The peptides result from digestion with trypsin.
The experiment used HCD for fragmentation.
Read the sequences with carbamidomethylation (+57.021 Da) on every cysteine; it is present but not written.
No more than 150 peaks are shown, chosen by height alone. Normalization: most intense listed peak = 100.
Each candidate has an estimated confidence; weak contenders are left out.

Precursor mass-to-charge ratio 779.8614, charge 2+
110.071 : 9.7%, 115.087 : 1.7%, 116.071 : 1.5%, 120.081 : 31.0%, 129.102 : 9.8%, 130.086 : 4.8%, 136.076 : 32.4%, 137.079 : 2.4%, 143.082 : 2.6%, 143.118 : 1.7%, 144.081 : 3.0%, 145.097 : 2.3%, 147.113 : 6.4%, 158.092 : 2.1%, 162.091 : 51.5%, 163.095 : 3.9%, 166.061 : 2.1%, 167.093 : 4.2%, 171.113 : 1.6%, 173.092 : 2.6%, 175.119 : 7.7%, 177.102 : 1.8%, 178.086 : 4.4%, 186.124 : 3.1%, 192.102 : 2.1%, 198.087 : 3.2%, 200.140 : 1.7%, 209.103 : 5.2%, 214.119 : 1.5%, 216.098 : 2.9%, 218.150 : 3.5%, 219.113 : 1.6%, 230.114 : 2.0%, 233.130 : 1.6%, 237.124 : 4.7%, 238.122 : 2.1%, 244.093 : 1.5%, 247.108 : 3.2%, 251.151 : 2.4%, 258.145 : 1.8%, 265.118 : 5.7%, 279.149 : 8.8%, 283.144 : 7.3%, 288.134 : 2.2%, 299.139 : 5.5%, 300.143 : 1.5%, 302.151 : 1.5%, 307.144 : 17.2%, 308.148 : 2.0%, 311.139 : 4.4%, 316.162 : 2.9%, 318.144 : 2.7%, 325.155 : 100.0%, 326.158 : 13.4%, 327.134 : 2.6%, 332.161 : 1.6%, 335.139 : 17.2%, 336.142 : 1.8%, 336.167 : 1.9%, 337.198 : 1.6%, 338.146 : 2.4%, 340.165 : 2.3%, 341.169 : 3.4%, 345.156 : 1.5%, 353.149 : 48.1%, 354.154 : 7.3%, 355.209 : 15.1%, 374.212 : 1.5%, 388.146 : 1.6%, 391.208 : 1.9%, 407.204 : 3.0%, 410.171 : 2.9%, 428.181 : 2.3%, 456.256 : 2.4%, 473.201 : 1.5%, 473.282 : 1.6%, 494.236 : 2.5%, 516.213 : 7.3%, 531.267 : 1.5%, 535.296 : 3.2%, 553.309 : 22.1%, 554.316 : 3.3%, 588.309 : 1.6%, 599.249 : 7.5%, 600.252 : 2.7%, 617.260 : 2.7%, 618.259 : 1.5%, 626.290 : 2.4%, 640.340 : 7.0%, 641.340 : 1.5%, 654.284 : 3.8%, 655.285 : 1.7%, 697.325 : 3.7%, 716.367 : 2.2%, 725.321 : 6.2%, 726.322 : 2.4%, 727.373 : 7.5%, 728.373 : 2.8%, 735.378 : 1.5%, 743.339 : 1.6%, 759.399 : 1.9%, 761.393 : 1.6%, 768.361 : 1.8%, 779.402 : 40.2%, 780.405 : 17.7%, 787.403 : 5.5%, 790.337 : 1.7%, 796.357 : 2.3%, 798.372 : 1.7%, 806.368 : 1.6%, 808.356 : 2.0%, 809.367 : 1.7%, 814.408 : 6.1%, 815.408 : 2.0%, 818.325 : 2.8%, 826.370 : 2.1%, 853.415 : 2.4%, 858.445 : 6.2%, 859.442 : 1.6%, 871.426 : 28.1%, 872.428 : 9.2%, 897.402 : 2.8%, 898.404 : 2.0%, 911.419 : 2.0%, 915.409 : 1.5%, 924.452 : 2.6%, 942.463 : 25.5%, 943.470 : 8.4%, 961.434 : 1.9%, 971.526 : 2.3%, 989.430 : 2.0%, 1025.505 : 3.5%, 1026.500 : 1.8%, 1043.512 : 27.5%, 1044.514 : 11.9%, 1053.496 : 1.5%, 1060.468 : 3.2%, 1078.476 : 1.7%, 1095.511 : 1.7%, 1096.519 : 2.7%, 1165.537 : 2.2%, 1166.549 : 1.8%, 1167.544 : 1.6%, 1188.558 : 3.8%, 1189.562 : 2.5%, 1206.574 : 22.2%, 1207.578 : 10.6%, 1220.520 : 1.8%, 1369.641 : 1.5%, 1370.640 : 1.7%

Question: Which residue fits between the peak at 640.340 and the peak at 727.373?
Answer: The observed gap, 87.033, agrees with the residue mass of serine (S), 87.032.

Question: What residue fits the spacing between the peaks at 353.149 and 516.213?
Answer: The distance between the peaks is 163.064, which fits the residue mass of tyrosine (Y), 163.063.

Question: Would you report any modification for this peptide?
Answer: Yes, the peptide is modified: acetylation on the N-terminus.

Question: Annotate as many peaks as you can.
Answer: 110.071 -> imm. H, 120.081 -> imm. F, 129.102 -> y1-H2O+, 130.086 -> y1-NH3+, 136.076 -> imm. Y, 137.079 -> imm. Y isotope, 145.097 -> internal-TA-CO, 147.113 -> y1+, 162.091 -> a1+, 163.095 -> a1+ isotope, 173.092 -> internal-TA, 198.087 -> internal-AGS-H2O, 200.140 -> y2-H2O+, 209.103 -> internal-HA, 216.098 -> internal-AGS, 218.150 -> y2+, 230.114 -> internal-TAG, 237.124 -> internal-YT-CO, 247.108 -> internal-YT-H2O, 265.118 -> internal-YT, 299.139 -> internal-YY-CO, 300.143 -> internal-YY-CO isotope, 325.155 -> a2+, 326.158 -> a2+ isotope, 327.134 -> internal-YY, 335.139 -> b2-H2O+, 336.142 -> b2-H2O+ isotope, 336.167 -> internal-PTH, 337.198 -> y3-H2O+, 353.149 -> b2+, 354.154 -> b2+ isotope, 355.209 -> y3+, 407.204 -> internal-PTHA, 410.171 -> internal-YYT-H2O, 428.181 -> internal-YYT, 456.256 -> y4+, 516.213 -> b3+, 535.296 -> y5-H2O+, 553.309 -> y5+, 554.316 -> y5+ isotope, 599.249 -> b4-H2O+, 600.252 -> b4-H2O+ isotope, 617.260 -> b4+, 618.259 -> b4+ isotope, 640.340 -> y6+, 641.340 -> y6+ isotope, 727.373 -> y7+, 728.373 -> y7+ isotope, 814.408 -> y8+, 815.408 -> y8+ isotope, 853.415 -> y9-H2O+, 871.426 -> y9+, 872.428 -> y9+ isotope, 924.452 -> y10-H2O+, 942.463 -> y10+, 943.470 -> y10+ isotope, 1025.505 -> y11-H2O+, 1026.500 -> y11-H2O+ isotope, 1043.512 -> y11+, 1044.514 -> y11+ isotope, 1188.558 -> y12-H2O+, 1189.562 -> y12-H2O+ isotope, 1206.574 -> y12+, 1207.578 -> y12+ isotope, 1369.641 -> y13+, 1370.640 -> y13+ isotope

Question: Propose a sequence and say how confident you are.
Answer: [Acetyl]-FYYTAGSSSPTHAK, probability 99%

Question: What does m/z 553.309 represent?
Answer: The peak at m/z 553.309 is assigned to y5+, which represents the last 5 residues (PTHAK), charge 1+.